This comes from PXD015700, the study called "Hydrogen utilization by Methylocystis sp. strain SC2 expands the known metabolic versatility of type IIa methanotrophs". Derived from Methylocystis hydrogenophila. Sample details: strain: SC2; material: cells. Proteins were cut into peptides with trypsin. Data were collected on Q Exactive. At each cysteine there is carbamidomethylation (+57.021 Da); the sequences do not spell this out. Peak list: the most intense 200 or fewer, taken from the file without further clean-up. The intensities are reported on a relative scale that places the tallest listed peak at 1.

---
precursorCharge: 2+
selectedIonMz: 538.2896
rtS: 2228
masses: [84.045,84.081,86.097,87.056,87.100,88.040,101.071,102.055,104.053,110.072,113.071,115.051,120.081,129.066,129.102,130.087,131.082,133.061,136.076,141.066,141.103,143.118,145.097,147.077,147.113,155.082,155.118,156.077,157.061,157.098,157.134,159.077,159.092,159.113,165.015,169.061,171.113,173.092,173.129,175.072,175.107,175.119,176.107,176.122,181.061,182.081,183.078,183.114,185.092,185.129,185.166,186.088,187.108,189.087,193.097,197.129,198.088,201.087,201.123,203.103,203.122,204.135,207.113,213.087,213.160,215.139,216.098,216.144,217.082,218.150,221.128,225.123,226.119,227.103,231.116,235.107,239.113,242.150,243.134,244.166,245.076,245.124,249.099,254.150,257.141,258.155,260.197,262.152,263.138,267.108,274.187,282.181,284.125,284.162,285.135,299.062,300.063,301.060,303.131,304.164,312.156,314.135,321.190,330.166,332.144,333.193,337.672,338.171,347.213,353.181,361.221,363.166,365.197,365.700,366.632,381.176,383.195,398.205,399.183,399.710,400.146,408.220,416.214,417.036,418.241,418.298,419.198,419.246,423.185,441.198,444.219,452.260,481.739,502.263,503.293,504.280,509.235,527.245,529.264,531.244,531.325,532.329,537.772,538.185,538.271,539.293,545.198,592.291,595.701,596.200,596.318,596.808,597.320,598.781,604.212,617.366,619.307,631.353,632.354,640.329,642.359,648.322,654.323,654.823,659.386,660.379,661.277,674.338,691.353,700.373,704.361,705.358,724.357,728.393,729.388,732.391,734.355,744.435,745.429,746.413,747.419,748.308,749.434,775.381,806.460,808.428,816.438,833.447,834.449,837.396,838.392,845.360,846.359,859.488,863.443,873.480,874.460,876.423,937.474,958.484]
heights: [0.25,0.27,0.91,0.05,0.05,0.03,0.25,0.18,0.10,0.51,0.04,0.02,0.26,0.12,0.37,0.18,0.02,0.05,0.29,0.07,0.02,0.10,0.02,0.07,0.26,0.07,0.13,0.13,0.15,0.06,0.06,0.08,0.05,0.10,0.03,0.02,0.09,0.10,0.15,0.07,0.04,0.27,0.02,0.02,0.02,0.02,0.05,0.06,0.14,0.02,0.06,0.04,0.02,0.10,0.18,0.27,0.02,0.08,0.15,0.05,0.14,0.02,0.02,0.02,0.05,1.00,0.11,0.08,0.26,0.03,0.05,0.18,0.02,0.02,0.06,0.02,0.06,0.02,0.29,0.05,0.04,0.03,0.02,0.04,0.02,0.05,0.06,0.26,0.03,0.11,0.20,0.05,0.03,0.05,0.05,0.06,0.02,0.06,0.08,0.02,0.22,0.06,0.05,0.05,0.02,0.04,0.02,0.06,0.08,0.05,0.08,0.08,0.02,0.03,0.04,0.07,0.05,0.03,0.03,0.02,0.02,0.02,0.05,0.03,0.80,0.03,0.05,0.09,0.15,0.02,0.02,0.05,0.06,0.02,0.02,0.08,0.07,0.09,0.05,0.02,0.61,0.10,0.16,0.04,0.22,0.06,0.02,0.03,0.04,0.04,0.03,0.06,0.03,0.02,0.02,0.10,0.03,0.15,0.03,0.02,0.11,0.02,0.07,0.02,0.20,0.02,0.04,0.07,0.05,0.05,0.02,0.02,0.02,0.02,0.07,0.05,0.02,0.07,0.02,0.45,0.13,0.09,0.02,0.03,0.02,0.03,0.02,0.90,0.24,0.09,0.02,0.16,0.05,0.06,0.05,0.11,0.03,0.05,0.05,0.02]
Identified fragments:
mz,ion
84.045,immonium E-H2O
86.097,immonium L/I
87.100,immonium L/I iso1
101.071,immonium Q
102.055,a1
129.102,int(GV-CO)
143.118,int(LG-CO)
147.077,int(SS-CO)
157.061,int(SS-H2O)
157.098,int(GV)
159.113,int(VS-CO)
171.113,int(LG)
173.129,int(LS-CO)
175.072,int(SS)
175.119,y1
176.122,y1 iso1
183.114,int(LS-H2O)
187.108,int(VS)
198.088,int(SQ-H2O)
201.123,int(LS)
215.139,a2
216.098,int(SQ)
216.144,a2 iso1
225.123,b2-H2O
242.150,int(QL)
243.134,b2
245.124,y2-NH3
262.152,y2
303.131,int(SSQ)
312.156,b3-H2O
321.190,y6-H2O++
330.166,b3
361.221,y3
365.197,y7-NH3++
399.183,b4-H2O
408.220,y8-H2O++
416.214,int(LSSQ)
418.241,y4
419.246,y4 iso1
527.245,b5-H2O
531.325,y5
532.329,y5 iso1
640.329,b6-H2O
642.359,y6-NH3
659.386,y6
729.388,y7-NH3
746.413,y7
747.419,y7 iso1
833.447,y8
834.449,y8 iso1
Call: ELSSQLGVSR [very high, 99%]
Theoretical neutral mass: 1074.5669 Da; Explained intensity: 50%; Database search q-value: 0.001